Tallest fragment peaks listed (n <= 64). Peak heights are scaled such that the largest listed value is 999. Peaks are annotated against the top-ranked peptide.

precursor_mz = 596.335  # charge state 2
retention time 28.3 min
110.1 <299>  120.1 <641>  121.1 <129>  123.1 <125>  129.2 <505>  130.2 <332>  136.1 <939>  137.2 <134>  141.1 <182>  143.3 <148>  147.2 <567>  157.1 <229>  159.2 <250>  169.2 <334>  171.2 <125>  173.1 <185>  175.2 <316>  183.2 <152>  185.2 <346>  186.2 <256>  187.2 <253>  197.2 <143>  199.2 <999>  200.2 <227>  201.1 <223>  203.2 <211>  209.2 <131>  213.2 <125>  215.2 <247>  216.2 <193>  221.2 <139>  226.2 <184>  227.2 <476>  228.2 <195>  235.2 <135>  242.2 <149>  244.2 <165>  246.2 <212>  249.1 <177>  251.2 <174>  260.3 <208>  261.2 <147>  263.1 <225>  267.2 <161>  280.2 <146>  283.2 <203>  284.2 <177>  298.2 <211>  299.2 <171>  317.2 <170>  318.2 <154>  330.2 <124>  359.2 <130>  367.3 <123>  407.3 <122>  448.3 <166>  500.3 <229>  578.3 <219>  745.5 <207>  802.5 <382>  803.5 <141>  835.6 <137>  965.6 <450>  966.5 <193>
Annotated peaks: y1 (147.2); y2 (246.2); y4 (448.3); y7 (745.5); y8 (802.5); y9 (965.6); b2 (227.2); y1-18 (129.2); b2-18 (209.2); a2 (199.2); imm Y (136.1); y8 M+1 (803.5); y9 M+1 (966.5)
Proposed sequence: ILYGPSLSDVK
Posterior probability: 99%
Elemental formula: C55H90N12O17
Theoretical neutral mass: 1190.6547 Da
Intensity explained: 35%
Bonds covered: 6 of 10
Measured neutral mass: 1190.655 Da
Specificity: one end was not made by the enzyme

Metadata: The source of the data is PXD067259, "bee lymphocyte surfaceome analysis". The analysed material came from Apis mellifera. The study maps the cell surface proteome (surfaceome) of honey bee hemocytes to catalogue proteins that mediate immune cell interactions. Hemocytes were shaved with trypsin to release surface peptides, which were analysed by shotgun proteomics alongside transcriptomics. Hemolymph hemocytes pelleted, washed with EDTA-DPBS or EDTA-ABC, cell-surface shaving with trypsin 1 h at 37°C, supernatant further digested 16 h, Omix tip cleanup; nano LC (uPAC column) on Orbitrap Exploris 240, 60 min DDA shotgun. The sample: material: hemocytes; extract: cell-surface tryptic shaving peptides. The digesting enzyme was trypsin. Instrument = Orbitrap Exploris 240; fragmentation = HCD. Fragments were measured at unit resolution, so match them within 0.5 m/z.